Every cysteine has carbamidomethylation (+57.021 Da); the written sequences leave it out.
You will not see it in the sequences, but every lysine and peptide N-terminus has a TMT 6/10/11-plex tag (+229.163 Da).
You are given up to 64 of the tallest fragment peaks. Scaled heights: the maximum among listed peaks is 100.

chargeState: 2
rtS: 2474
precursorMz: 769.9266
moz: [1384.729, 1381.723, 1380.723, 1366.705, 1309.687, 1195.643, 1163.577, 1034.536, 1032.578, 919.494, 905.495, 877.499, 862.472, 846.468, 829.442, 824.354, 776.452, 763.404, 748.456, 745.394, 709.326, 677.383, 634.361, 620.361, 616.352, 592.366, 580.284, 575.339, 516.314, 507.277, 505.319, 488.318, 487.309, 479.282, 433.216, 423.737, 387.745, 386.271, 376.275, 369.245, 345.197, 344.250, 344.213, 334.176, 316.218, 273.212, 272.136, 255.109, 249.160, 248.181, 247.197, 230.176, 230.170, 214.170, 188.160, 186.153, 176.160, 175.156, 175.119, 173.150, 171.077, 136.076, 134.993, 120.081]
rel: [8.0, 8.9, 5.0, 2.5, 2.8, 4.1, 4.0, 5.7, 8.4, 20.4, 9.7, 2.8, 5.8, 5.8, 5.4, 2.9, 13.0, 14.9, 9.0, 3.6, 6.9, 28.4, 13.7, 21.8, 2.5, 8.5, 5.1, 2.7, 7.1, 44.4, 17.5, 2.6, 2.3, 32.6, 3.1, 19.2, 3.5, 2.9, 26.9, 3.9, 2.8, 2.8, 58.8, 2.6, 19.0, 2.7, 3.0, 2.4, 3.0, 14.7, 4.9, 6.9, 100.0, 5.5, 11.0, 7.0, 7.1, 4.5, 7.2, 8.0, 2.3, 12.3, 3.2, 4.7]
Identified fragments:
- 376.28: y1 +K
- 505.32: y2 +E
- 634.36: y3 +E
- 763.40: y4 +E
- 862.47: y5 +V
- 919.49: y6 +G
- 1032.58: y7 +L
- 1195.64: y8 +Y
- 344.21: b1 +N
- 507.28: b2 +Y
- 620.36: b3 +L
- 677.38: b4 +G
- 776.45: b5 +V
- 905.50: b6 +E
- 1034.54: b7 +E
- 1163.58: b8 +E
- 487.31: y2-H2O
- 616.35: y3-H2O
- 745.39: y4-H2O
- 316.22: a1
- 479.28: a2
- 592.37: a3
- 748.46: a5
- 877.50: a6
- 334.18: internal-YLG
- 136.08: immonium Y
- 230.17: tag ion
Sequences that fit:
1. NYLGVEEEK [near certain]
PTMs: only the fixed ones
Monoisotopic mass: 1537.8394 Da
Precursor mass error: -0.5 ppm
Matched intensity: 71%
Bond coverage: 8 of 8
From protein: Zinc transporter ZIP10 (Slc39a10, Q6P5F6)
Position in protein: 597-605
Organism: Mus musculus
Stretches of unproven order: none

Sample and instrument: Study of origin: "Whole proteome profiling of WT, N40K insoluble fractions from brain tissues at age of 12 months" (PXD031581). In terms of species, the sample is from Mus musculus. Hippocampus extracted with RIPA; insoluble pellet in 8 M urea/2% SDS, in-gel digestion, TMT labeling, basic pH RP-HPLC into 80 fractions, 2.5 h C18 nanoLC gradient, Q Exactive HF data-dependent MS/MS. Conditions of this sample: run type: fraction series; material: hippocampus; time: 12 months of age; extract: RIPA-insoluble fraction (8 M urea, 2% SDS); tmt mix: wild type and N40K transgenic; fraction: 36. Proteins were proteolysed with trypsin. Spectra from Q Exactive HF, fragmentation method HCD.